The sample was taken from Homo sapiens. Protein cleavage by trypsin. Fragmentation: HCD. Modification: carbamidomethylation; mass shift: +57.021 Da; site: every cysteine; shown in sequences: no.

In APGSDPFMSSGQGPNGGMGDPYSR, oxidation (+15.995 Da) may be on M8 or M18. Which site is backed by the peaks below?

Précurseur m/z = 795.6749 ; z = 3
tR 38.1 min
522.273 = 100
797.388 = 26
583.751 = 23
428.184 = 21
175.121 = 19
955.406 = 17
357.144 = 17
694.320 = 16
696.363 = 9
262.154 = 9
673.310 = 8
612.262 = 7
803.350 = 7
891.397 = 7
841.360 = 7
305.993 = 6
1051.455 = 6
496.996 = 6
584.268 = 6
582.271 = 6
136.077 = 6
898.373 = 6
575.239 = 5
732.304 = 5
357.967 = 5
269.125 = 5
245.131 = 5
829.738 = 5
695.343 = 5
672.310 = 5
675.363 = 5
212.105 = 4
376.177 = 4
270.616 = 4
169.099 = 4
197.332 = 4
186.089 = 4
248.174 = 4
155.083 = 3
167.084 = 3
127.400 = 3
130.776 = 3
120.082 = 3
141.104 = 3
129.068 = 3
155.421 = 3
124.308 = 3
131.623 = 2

APGSDPFMSSGQGPNGGM[Oxidation]GDPYSR, modified at M18. ion(s): y11++ at 583.751, y12++ at 612.262 and y9 at 955.406 | fits: M18 | does not fit: M8.

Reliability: very high
Fragment matches:
y1	175.121
y2	262.154
y4	522.273
y6	694.320
y7	841.360
y8	898.373
y9	955.406
y11++	583.751
y12++	612.262
b2	169.099
b5	428.184
b7	672.310
b8	803.350
y2-NH3	245.131
y10-H2O	1051.455
y11-NH3++	575.239
a2	141.104
internal PG	155.083
internal GQ	186.089
internal PN	212.105
internal GPN	269.125
internal PGSD	357.144
immonium F	120.082
immonium Y	136.077